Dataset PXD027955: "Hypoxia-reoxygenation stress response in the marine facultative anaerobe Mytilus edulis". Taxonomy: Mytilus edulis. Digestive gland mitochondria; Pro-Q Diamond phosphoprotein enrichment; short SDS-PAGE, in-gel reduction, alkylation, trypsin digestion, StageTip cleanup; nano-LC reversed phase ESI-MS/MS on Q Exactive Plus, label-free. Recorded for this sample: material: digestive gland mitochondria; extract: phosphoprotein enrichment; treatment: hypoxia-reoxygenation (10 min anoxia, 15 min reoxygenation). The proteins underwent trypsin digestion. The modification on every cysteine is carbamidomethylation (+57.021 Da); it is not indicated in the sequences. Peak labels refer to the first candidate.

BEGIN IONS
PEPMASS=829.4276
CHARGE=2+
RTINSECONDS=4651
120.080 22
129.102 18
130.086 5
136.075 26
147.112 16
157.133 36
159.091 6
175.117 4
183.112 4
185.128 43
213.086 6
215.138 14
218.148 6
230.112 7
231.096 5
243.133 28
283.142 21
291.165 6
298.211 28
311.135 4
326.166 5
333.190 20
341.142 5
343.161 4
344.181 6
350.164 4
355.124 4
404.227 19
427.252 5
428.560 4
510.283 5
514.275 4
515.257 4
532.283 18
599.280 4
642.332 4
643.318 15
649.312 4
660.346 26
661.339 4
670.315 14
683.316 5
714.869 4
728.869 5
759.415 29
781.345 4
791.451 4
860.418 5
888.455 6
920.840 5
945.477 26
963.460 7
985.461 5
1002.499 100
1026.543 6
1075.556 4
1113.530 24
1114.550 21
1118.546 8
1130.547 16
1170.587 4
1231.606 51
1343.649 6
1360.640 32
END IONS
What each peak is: 147.112 y(1); 333.190 y(2); 404.227 y(3); 532.283 y(4); 660.346 y(5); 759.415 y(6); 888.455 y(7); 945.477 y(8); 1002.499 y(9); 1130.547 y(10); 1231.606 y(11); 1360.640 y(12); 185.128 b(2); 298.211 b(3); 427.252 b(4); 129.102 y(1)-H2O; 130.086 y(1)-NH3; 514.275 y(4)-H2O; 515.257 y(4)-NH3; 643.318 y(5)-NH3; 985.461 y(9)-NH3; 1113.530 y(10)-NH3; 510.283 b(5)-H2O; 157.133 a(2); 213.086 int(ET-H2O); 215.138 int(IE-CO); 230.112 int(TQ); 231.096 int(ET); 243.133 int(IE); 343.161 int(GGEV); 344.181 int(IET); 159.091 imm. W
Peptide: ALIETQGGEVQQAWK, 99%
Modified residues: none
Molecular formula: C73H116N20O24
Calculated monoisotopic mass: 1656.8471 Da
Matched intensity: 73%
Bond coverage: 13 of 14
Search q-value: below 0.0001
Neutral mass: 1656.841 Da
Residues the ladder does not order: A1-L2